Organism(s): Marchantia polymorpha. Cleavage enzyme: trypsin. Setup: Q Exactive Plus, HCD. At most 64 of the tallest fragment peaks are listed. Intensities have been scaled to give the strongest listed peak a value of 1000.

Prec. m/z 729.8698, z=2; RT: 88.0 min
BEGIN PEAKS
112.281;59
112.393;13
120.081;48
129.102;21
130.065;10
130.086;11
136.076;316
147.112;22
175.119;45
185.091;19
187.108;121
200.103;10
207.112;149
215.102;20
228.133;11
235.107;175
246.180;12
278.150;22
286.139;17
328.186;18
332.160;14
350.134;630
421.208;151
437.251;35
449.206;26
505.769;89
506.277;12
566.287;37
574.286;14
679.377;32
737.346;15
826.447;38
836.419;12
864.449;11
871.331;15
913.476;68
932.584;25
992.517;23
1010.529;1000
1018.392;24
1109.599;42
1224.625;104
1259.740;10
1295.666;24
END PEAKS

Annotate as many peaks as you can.
175.119 y1 +R | 437.251 y3 +YV | 679.377 y5 +LE | 826.447 y6 +F | 913.476 y7 +S | 1010.529 y8 +P | 505.769 y8^2+ | 1109.599 y9 +V | 1224.625 y10 +D | 1295.666 y11 +A | 235.107 b2 +YA | 350.134 b3 +D | 449.206 b4 +V | 992.517 y8-H2O | 207.112 a2 | 421.208 a4 | 185.091 int. PS | 187.108 int. DV-CO | 215.102 int. DV | 286.139 int. ADV | 332.160 int. PSF | 574.286 int. PSFLE | 737.346 int. PSFLEY | 120.081 Imm-F | 136.076 Imm-Y

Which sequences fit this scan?
#1 YADVPSFLEYVR: 99%

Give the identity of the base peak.
What appears at m/z 1010.529 is y8, namely the last 8 residues (PSFLEYVR), charge 1+.

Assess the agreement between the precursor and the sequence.
The theoretical value, m/z 729.8668, yields a relative error of +4.1 ppm.

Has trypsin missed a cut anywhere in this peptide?
Missed cleavages: none.

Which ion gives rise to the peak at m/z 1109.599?
For m/z 1109.599, the assignment is y9: the last 9 residues (VPSFLEYVR), charge 1+.